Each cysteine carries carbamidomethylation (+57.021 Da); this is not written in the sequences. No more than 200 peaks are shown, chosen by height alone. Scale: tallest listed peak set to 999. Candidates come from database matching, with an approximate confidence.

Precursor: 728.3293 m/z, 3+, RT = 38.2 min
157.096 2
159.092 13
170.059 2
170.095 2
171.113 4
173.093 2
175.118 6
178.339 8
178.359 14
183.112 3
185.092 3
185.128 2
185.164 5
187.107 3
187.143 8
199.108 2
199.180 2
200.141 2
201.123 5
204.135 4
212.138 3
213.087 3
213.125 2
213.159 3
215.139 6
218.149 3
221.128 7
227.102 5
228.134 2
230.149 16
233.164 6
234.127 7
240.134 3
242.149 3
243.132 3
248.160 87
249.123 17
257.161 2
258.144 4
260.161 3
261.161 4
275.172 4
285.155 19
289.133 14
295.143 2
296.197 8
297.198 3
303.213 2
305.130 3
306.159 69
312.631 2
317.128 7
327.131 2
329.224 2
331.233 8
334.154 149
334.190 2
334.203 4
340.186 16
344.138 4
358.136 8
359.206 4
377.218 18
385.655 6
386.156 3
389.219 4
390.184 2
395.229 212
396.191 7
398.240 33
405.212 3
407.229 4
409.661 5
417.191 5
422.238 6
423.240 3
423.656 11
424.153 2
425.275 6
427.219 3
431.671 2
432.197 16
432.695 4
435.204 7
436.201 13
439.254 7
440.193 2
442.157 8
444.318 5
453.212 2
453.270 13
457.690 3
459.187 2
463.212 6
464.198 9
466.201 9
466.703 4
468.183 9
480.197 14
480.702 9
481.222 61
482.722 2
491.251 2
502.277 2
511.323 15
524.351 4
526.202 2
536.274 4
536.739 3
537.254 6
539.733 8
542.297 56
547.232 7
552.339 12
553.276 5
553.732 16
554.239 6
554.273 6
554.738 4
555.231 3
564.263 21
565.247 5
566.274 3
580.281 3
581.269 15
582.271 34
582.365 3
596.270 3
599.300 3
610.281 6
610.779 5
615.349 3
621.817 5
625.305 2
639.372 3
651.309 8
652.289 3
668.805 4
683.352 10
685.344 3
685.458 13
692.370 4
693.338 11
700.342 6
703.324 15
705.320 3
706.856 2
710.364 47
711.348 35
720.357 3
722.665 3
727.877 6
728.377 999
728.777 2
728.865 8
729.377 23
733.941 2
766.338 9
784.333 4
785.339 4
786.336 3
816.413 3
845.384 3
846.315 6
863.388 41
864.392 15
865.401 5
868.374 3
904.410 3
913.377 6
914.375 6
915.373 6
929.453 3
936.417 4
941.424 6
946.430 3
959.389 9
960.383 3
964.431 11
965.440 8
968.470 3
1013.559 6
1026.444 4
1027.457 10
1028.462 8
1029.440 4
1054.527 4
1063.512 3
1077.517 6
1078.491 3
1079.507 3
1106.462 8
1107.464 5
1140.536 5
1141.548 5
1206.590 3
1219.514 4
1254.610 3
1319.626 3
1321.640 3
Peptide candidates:
1. KECHCMLFLTPDNDFAGK (90%)
PTMs: only the fixed ones
Elemental formula: C94H143N25O29S3
Calculated mass: 2181.9646 Da
Bonds covered: 13 of 17
Order not fixed by the main ion series: K1-E2, C3-H4, N13-D14, G17-K18
Peak assignments:
m/z 187.107: y_2-NH3
m/z 204.135: y_2
m/z 230.149: a_2
m/z 240.134: b_2-H2O
m/z 257.161: y_3-H2O
m/z 258.144: b_2
m/z 275.172: y_3
m/z 358.136: b_5²⁺
m/z 390.184: a_3
m/z 405.212: y_4-NH3
m/z 422.238: y_4
m/z 423.240: y_4 isotope
m/z 423.656: b_6²⁺
m/z 432.197: y_8²⁺
m/z 432.695: y_8²⁺ isotope
m/z 480.197: b_7²⁺
m/z 480.702: b_7²⁺ isotope
m/z 482.722: y_9²⁺
m/z 553.732: b_8²⁺
m/z 554.239: b_8²⁺ isotope
m/z 554.738: b_8²⁺ 2nd isotope
m/z 555.231: b_4
m/z 610.281: b_9²⁺
m/z 610.779: b_9²⁺ isotope
m/z 651.309: y_6
m/z 652.289: b_10-NH3²⁺
m/z 722.665: precursor-NH3³⁺
m/z 766.338: y_7
m/z 845.384: y_8-H2O
m/z 846.315: b_6
m/z 863.388: y_8
m/z 864.392: y_8 isotope
m/z 865.401: y_8 2nd isotope
m/z 946.430: y_9-H2O
m/z 959.389: b_7
m/z 964.431: y_9
m/z 965.440: y_9 isotope
m/z 1077.517: y_10
m/z 1106.462: b_8
m/z 1107.464: b_8 isotope
m/z 1206.590: y_11-H2O

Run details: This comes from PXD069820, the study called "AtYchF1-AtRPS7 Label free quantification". The sample under study is from Arabidopsis thaliana. Conditions of this sample: material: whole seedlings; time: 11 days old. The protein sample was treated with trypsin for digestion. Instrument and fragmentation method: Orbitrap Fusion Lumos, HCD.